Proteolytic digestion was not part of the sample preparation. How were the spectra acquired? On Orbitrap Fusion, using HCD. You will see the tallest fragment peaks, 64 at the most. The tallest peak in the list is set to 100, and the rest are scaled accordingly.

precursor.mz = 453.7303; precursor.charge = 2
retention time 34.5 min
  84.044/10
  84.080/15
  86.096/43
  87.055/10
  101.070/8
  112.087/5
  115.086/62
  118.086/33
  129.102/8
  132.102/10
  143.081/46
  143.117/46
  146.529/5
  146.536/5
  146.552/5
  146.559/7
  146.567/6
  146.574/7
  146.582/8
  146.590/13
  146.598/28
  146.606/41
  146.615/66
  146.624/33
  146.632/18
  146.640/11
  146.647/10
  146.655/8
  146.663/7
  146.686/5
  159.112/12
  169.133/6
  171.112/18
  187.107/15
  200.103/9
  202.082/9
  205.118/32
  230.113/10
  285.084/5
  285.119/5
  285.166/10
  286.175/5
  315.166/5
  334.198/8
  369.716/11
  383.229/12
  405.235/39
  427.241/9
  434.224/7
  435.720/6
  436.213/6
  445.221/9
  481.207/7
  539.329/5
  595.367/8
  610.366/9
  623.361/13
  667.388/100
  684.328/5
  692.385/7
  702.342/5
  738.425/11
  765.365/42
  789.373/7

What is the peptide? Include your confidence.
GLNSTTQSV (prob. 0.98)

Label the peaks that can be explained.
- 84.044: Q-NH3 immonium
- 86.096: L/I immonium
- 87.055: N immonium
- 101.070: Q immonium
- 118.086: y1+
- 143.117: a2+
- 171.112: b2+
- 187.107: y2-H2O+
- 205.118: y2+
- 315.166: y3-H2O+
- 434.224: y4+
- 684.328: b7-H2O+
- 702.342: b7+
- 789.373: b8+